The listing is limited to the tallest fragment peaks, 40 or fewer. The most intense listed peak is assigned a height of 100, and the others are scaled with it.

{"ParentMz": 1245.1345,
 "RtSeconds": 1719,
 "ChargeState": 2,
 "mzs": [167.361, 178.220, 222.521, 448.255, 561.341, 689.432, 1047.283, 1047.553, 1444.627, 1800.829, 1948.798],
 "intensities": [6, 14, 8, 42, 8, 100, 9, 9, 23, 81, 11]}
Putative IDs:
1) DLESPC(cam)QERAVVLDSTSVKISR: 0.60
Annotation:
  689.432 y6
  1800.829 b16

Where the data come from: In terms of species, the sample is from Homo sapiens. Experimental condition: material: retinal pigment epithelium, organelle-enriched fraction; clinical group: early AMD (Minnesota Grading System stage 2). The peptides result from digestion with trypsin. Which instrument? Orbitrap Fusion Lumos.